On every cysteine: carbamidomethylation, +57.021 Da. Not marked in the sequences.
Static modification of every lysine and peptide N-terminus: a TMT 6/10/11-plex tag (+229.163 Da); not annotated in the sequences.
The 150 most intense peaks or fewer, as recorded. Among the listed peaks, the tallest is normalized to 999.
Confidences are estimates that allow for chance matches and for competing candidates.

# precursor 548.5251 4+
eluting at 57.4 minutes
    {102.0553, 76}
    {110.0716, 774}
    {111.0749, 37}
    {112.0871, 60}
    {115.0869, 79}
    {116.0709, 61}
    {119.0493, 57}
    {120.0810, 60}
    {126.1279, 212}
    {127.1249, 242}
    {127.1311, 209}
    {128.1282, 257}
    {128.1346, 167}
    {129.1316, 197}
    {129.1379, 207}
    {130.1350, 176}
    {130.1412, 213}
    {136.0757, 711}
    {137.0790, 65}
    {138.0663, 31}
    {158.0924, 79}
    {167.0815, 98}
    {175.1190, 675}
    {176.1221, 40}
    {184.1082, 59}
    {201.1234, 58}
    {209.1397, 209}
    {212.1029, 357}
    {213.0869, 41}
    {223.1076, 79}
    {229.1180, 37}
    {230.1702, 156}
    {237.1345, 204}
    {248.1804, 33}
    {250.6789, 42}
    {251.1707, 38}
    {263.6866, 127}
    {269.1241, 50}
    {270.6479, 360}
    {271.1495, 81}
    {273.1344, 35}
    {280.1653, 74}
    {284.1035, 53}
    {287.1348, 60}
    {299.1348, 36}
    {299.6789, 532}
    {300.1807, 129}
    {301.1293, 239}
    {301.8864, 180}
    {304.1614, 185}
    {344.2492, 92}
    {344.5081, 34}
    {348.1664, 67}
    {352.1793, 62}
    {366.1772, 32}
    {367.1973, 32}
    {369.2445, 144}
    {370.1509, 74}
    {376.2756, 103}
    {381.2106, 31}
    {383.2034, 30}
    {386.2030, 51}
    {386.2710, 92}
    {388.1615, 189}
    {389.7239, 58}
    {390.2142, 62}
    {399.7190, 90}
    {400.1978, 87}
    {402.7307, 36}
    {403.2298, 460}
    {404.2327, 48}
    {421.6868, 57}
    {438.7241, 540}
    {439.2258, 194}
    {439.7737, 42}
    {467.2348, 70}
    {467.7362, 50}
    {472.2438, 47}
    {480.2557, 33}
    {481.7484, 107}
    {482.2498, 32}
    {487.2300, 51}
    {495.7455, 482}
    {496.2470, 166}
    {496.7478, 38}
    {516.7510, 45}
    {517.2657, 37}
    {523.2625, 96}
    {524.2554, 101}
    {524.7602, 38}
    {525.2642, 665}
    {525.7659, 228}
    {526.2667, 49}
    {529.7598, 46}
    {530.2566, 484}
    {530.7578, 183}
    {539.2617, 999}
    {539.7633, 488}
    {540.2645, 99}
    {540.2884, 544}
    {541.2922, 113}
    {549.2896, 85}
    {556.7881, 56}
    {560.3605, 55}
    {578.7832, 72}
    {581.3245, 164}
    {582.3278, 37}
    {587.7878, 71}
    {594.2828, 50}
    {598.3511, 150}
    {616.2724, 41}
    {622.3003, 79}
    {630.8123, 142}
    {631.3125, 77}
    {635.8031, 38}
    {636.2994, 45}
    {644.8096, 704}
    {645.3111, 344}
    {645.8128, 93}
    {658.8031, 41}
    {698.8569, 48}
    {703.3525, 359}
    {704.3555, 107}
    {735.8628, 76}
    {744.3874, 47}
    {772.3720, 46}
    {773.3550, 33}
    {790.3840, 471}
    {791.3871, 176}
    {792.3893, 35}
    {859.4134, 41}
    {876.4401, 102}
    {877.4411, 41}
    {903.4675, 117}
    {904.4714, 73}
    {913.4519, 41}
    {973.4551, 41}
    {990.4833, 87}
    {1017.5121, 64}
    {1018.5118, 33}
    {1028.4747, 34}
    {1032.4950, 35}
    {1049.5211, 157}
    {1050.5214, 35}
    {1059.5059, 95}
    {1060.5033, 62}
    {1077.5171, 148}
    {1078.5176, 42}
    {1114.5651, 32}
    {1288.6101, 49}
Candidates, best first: {"RPDYDGGSPNLSYHVER": 0.99}
Mods: only the fixed ones | Calculated monoisotopic mass: 2190.0657 Da | Precursor mass error: +2.6 ppm | Explained intensity: 81% | From protein: Titin (Ttn, A2ASS6) | Protein positions: 19912-19928 | Protein's organism: Mus musculus
Annotated peaks: 102.0553 = imm. E | 110.0716 = imm. H | 111.0749 = imm. H isotope | 112.0871 = imm. R-NH3 | 126.1279 = reporter ion | 127.1249 = reporter ion | 127.1311 = reporter ion | 128.1282 = reporter ion | 128.1346 = reporter ion | 129.1316 = reporter ion | 129.1379 = reporter ion | 130.1350 = reporter ion | 130.1412 = reporter ion | 136.0757 = imm. Y | 137.0790 = imm. Y isotope | 158.0924 = y1-NH3 | 175.1190 = y1 | 176.1221 = y1 isotope | 184.1082 = internal-PN-CO | 201.1234 = internal-LS | 209.1397 = internal-HV-CO | 212.1029 = internal-PN | 213.0869 = internal-PD | 229.1180 = internal-VE | 230.1702 = tag ion | 237.1345 = internal-HV | 270.6479 = y4++ | 271.1495 = y4++ isotope | 273.1344 = internal-YH-CO | 287.1348 = y2-NH3 | 299.1348 = internal-SPN | 299.6789 = b3++ | 300.1807 = b3++ isotope | 301.1293 = internal-YH | 304.1614 = y2 | 348.1664 = internal-HVE-H2O | 352.1793 = y5++ | 366.1772 = internal-HVE | 370.1509 = internal-SYH-H2O | 381.2106 = b4++ | 386.2030 = y3-NH3 | 386.2710 = b1 | 388.1615 = internal-SYH | 400.1978 = internal-YHV | 403.2298 = y3 | 404.2327 = y3 isotope | 438.7241 = b5++ | 439.2258 = b5++ isotope | 467.2348 = b6++ | 467.7362 = b6++ isotope | 487.2300 = b7-NH3++ | 495.7455 = b7++ | 496.2470 = b7++ isotope | 496.7478 = b7++ 2nd isotope | 523.2625 = y4-NH3 | 530.2566 = b8-H2O++ | 530.7578 = b8-H2O++ isotope | 539.2617 = b8++ | 539.7633 = b8++ isotope | 540.2645 = b8++ 2nd isotope | 540.2884 = y4 | 541.2922 = y4 isotope | 578.7832 = b9-H2O++ | 581.3245 = b3-NH3 | 582.3278 = b3-NH3 isotope | 587.7878 = b9++ | 598.3511 = b3 | 635.8031 = b10-H2O++ | 636.2994 = b10-NH3++ | 644.8096 = b10++ | 645.3111 = b10++ isotope | 645.8128 = b10++ 2nd isotope | 703.3525 = y5 | 704.3555 = y5 isotope | 735.8628 = b12-H2O++ | 744.3874 = b4-NH3 | 772.3720 = y6-H2O | 773.3550 = y6-NH3 | 790.3840 = y6 | 791.3871 = y6 isotope | 792.3893 = y6 2nd isotope | 859.4134 = b5-NH3 | 876.4401 = b5 | 877.4411 = b5 isotope | 903.4675 = y7 | 904.4714 = y7 isotope | 973.4551 = b7-NH3 | 990.4833 = b7 | 1017.5121 = y8 | 1018.5118 = y8 isotope | 1049.5211 = a8 | 1050.5214 = a8 isotope | 1059.5059 = b8-H2O | 1060.5033 = b8-H2O isotope | 1077.5171 = b8 | 1078.5176 = b8 isotope | 1114.5651 = y9 | 1288.6101 = b10

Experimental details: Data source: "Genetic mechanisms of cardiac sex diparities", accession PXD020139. Sample: Mus musculus. Conditions of this sample: material: heart; mixed conditions: sexes and strains or genotypes in one TMT set; fraction: 3. Protein cleavage by trypsin. Note that the data were acquired on Q Exactive HF with HCD fragmentation.